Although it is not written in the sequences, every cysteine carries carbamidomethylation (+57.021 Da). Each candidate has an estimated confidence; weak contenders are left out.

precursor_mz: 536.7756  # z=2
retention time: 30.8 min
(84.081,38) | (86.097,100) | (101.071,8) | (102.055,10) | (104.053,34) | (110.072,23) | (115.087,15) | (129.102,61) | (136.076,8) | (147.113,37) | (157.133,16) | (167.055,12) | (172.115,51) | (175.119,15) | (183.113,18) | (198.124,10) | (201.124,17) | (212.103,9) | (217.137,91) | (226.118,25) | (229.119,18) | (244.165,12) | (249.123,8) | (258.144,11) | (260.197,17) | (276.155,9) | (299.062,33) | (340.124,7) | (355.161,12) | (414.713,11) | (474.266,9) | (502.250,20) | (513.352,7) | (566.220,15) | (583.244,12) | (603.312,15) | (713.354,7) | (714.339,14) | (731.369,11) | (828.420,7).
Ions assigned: 86.097: imm L/I, 217.137: a2, 129.102: y1-H2O, 84.081: imm K-NH3, 147.113: y1, 104.053: imm M, 603.312: y5, 714.339: y6-NH3, 583.244: PQENN internal, 355.161: PQE internal, 414.713: y7^2+, 731.369: y6, 102.055: imm E, 474.266: y4, 101.071: imm Q, 713.354: y6-H2O, 828.420: y7
Candidate peptides:
1. MLPQENNVK, 99%
Elemental formula: C45H77N13O15S
Precursor mass error: -1.5 ppm
Explained intensity: 56%
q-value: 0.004
Protein: Alpha N-terminal protein methyltransferase 1 (TAE1, P38340)
Position in protein: 57-65
Taxon: Saccharomyces cerevisiae
Observed mass: 1071.537 Da

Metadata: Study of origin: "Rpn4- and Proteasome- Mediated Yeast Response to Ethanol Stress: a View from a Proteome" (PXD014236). Taxonomy: Saccharomyces cerevisiae. Protease for the digest: trypsin. Recorded on Q Exactive HF.